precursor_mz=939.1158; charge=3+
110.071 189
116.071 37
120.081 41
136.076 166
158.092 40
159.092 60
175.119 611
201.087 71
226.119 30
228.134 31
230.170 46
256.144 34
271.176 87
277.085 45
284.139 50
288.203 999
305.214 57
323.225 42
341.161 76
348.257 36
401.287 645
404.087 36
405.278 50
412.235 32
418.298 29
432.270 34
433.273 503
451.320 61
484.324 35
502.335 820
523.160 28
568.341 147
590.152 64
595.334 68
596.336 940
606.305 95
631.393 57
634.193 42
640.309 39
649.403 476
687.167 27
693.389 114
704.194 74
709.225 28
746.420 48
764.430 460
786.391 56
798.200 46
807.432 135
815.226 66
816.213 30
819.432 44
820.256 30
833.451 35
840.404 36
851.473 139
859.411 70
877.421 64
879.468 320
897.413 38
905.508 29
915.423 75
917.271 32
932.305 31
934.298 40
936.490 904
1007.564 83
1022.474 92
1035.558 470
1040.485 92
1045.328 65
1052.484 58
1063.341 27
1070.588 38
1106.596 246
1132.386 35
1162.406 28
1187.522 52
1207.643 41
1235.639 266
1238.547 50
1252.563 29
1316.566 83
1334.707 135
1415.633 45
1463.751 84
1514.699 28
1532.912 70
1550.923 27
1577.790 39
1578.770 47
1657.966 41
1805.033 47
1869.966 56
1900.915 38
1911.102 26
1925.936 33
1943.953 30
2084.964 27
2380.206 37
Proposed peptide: (tmtpro)-QYPWGVAEVENGEHC(triox)DFTILR - 0.90
Chemical formula: C118[13C]7H184N30[15N]2O40S | Calculated mass: 2814.3244 Da | Precursor error: +0.4 ppm | Share of listed intensity explained: 79% | Backbone bonds with an ion: 19 of 20 | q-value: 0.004 | Observed mass: 2814.326 Da | Residues the ladder does not order: G12-E13
Annotation:
imm. H	110.071
imm. F	120.081
imm. Y	136.076
y1-NH3	158.092
imm. W	159.092
y1	175.119
internal-AE	201.087
internal-GVA	228.134
internal-PW-CO	256.144
y2-NH3	271.176
internal-PW	284.139
y2	288.203
whole tag	305.214
internal-PWG	341.161
y3	401.287
internal-HC(triox)D	404.087
a1	405.278
b1	433.273
y4-H2O	484.324
y4	502.335
a2	568.341
b2	596.336
y5-H2O	631.393
internal-PWGVAE	640.309
y5	649.403
b3	693.389
y6-H2O	746.420
y6	764.430
a4	851.473
b4	879.468
y7-H2O	897.413
y7	915.423
b5	936.490
a6	1007.564
b6	1035.558
y8	1052.484
b7	1106.596
a8	1207.643
b8	1235.639
y10	1238.547
b9	1334.707
b10	1463.751
b11	1577.790
b14	1900.915

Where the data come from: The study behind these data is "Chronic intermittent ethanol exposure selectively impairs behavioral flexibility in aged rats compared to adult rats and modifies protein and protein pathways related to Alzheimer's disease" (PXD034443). Sample from Rattus norvegicus. Sample details: material: hippocampus; time: aged (70 weeks old at start); tmt mix: ethanol gavage and water gavage rats; fraction: 19. The proteins underwent trypsin digestion. The instrument in this experiment was Q Exactive HF.